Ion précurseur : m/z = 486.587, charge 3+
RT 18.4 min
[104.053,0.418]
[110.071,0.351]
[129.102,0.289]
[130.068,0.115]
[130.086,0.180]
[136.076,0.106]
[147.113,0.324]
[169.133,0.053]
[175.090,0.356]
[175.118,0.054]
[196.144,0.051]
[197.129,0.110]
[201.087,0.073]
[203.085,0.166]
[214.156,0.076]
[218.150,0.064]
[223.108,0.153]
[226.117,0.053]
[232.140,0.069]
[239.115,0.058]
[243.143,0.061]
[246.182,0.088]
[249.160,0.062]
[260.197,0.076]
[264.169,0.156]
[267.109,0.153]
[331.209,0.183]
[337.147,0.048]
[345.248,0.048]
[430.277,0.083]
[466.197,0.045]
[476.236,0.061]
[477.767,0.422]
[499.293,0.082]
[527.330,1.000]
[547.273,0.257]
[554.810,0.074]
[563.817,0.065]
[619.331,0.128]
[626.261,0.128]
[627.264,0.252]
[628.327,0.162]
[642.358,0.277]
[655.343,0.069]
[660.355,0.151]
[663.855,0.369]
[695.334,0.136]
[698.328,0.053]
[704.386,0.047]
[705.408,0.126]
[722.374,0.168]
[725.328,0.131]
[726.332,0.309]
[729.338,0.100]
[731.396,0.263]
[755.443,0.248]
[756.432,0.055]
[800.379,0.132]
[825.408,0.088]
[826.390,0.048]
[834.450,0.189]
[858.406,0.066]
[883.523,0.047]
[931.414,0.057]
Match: MAEENKLDPVVGR (0.99)
Elemental formula: C61H104N18O21S | Matched intensity: 42% | Bond coverage: 11 of 12 | Stretches of unproven order: N5-K6
Explained peaks:
527.330 → y5
104.053 → Imm-M
663.855 → y12++
175.090 → a2
642.358 → y6
755.443 → y7
331.209 → y3
203.085 → b2
264.169 → y5++
619.331 → y11-H2O++
197.129 → PV internal
430.277 → y4
499.293 → y9++
554.810 → y10-H2O++
201.087 → AE internal
655.343 → y12-NH3++
232.140 → y2
563.817 → y10++
243.143 → NK internal
931.414 → b8
175.118 → y1
169.133 → PV-CO internal
Probable co-eluting peptide: QLALAEEAK/2 at m/z 486.77, with y1 147.113, y2 218.150, y4 476.236, y5 547.273, y6 660.355, y7 731.396

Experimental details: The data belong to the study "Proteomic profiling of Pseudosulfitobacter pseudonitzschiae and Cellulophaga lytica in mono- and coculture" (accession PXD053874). Organisms in this study: Cellulophaga lytica and Pseudosulfitobacter pseudonitzschiae. Sample details: material: cells from agar colonies; medium: RMAR agar (1.2% agar). The protein sample was treated with trypsin for digestion. MS2 spectra: HCD, acquired on Orbitrap Exploris 480.